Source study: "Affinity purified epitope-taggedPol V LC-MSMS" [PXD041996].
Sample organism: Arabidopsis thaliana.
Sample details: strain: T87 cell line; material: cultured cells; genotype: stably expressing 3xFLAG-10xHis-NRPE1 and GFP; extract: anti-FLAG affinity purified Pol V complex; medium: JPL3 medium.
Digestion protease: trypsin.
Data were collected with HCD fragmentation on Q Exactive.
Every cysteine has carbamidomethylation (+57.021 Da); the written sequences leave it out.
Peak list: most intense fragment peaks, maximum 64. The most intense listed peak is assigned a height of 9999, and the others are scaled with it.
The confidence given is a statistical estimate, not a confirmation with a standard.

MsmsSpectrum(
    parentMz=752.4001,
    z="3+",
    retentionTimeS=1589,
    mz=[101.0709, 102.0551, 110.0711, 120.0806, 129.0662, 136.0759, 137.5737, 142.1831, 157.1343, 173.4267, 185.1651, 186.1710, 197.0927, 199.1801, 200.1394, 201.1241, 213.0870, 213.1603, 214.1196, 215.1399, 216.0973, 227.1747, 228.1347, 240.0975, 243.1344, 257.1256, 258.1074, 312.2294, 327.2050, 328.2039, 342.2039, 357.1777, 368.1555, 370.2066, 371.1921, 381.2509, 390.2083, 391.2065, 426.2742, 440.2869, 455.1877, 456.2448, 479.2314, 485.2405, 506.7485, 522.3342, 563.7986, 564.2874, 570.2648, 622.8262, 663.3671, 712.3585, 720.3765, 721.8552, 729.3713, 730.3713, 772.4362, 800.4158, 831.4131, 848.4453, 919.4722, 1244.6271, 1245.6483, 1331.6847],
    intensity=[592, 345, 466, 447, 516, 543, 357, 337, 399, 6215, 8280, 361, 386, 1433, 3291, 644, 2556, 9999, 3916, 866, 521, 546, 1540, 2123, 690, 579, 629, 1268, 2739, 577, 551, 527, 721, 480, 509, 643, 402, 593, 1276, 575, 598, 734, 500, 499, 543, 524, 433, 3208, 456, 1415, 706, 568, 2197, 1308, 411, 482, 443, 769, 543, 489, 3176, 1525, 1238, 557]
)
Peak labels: 370.2066: y3 +HLT, 214.1196: y4++ +G, 564.2874: y5 +H, 663.3671: y6 +V, 720.3765: y7 +G, 848.4453: y8 +Q, 919.4722: y9 +A, 1244.6271: y12 +PDI, 622.8262: y12++, 1331.6847: y13 +S, 730.3713: y14++ +Q, 213.1603: b2 +VL, 312.2294: b3 +V, 426.2742: b4 +N, 102.0551: y1-H2O, 215.1399: y2-H2O, 831.4131: y8-NH3, 721.8552: y14-NH3++, 522.3342: b5-NH3, 185.1651: a2, 200.1394: internal NI-CO, 213.0870: internal PD, 216.0973: internal QS, 228.1347: internal NI, 240.0975: internal EQ-H2O, 243.1344: internal IE, 257.1256: internal QQ, 258.1074: internal EQ, 327.2050: internal LVN, 357.1777: internal NIE, 371.1921: internal IEQ, 440.2869: internal LVNI, 456.2448: internal VNIE, 485.2405: internal NIEQ, 101.0709: Imm-Q, 110.0711: Imm-H, 186.1710: a2 isotope
Candidates, best first:
#1 VLVNIEQQSPDIAQGVHGHLT - secure, 99%
Chemical formula: C98H159N29O32 | Precursor mass error: +3.5 ppm | Explained intensity: 74% | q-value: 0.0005 | Precursor neutral mass: 2254.178 Da | Order taken from the database: V1-L2, I5-Q7, P10-I12, H19-T21